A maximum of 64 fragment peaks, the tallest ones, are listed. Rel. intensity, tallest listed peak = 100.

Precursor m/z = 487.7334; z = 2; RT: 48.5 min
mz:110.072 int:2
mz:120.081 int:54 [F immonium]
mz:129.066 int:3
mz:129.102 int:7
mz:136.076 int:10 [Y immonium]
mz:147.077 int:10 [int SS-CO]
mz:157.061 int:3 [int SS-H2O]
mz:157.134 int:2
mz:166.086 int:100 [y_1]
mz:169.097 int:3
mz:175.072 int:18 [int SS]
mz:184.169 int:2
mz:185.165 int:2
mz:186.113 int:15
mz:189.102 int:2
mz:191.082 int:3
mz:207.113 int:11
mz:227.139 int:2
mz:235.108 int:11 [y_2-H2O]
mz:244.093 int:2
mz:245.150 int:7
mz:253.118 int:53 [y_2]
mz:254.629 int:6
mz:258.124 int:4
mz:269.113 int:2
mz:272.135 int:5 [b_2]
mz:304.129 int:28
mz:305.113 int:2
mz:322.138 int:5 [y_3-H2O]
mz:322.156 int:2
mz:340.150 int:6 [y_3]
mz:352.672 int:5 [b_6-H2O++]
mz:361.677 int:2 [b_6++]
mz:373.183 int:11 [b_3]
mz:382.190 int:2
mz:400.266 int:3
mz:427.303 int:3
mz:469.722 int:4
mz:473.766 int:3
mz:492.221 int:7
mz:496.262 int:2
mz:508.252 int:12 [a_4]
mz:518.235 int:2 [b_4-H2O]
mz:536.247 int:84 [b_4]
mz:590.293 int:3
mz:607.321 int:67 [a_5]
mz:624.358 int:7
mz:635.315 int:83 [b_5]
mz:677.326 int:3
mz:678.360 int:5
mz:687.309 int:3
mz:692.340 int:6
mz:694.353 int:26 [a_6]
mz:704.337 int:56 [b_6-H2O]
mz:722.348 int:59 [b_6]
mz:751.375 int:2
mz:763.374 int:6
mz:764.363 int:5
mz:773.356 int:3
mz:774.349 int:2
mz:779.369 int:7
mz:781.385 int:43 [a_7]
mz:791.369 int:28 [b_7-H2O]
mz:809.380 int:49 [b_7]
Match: RDTYVSSF, probability 0.99
Elemental formula: C43H63N11O15
Theoretical neutral mass: 973.4505 Da
Precursor mass error: +1.8 ppm
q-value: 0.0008
Measured neutral mass: 973.452 Da
Order not fixed by the main ion series: R1-D2

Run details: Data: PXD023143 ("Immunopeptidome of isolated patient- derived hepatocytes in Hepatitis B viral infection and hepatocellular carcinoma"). The sample was obtained from Homo sapiens. HLA-I immunoprecipitation from isolated hepatocytes; peptides eluted with 0.15% TFA, 10 kDa filtered, C18/HLB desalted; nanoLC (50 cm C18, 2 h gradient) on Orbitrap Fusion Lumos, positive mode, DDA with HCD fragmentation. Experimental condition: extract: HLA-I bound peptides (immunoprecipitation). A protease was not used on the sample before the peptides were measured. Acquisition: HCD on Orbitrap Fusion Lumos.